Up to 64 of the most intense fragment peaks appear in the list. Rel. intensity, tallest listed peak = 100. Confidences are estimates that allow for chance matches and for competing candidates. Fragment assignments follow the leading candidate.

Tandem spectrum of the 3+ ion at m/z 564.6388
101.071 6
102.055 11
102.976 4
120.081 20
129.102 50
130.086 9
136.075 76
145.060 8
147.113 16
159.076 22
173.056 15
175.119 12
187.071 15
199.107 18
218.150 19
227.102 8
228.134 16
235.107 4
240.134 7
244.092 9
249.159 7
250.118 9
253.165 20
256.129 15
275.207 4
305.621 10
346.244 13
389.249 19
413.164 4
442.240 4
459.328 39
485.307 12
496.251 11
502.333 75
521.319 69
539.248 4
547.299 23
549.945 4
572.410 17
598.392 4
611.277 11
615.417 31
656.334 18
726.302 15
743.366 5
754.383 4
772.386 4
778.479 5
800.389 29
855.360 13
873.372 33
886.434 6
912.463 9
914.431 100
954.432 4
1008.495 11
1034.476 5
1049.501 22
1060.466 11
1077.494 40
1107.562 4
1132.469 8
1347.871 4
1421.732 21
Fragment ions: y1 +K = 147.113 | y2 +A = 218.150 | y3 +K[Carbamyl] = 389.249 | y4 +L = 502.333 | y5 +I = 615.417 | y6 +Y = 778.479 | b2 +DA = 187.071 | b4 +VR = 442.240 | b6 +VD = 656.334 | b7 +S = 743.366 | b8 +G = 800.389 | b9 +N = 914.431 | b10 +Y = 1077.494 | b10²⁺ = 539.248 | y1-H2O = 129.102 | y1-NH3 = 130.086 | y4-NH3 = 485.307 | y5-NH3 = 598.392 | b10-NH3 = 1060.466 | a2 = 159.076 | a9 = 886.434 | a10 = 1049.501 | int(SG) = 145.060 | immonium Y = 136.075
Possible sequences:
* DAVRVDSGNYILK[Carbamyl]AK, 0.90
Molecular formula: C73H122N22O24
Precursor error: -3.3 ppm
Intensity explained: 54%
Backbone bonds with an ion: 11 of 14
From protein: Titin (Ttn, A2ASS6)
Residues: 24394-24408
Organism: Mus musculus
Precursor neutral mass: 1690.895 Da
Order not shown by the fragments: D1-A2, V3-R4, V5-D6

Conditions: The sample comes from Mus musculus. The study asks how reduced PABPN1 levels cause muscle wasting by comparing proteome and acetylome of mouse muscles expressing shRNA against PABPN1 with control muscles. Acetylated peptides were enriched with anti-acetyl-lysine beads and analysed alongside total proteomes. Experimental condition: genotype: PABPN1 knockdown (shRNA); extract: acetyl-lysine peptide enrichment. Proteolysis: trypsin. These spectra were measured on Q Exactive.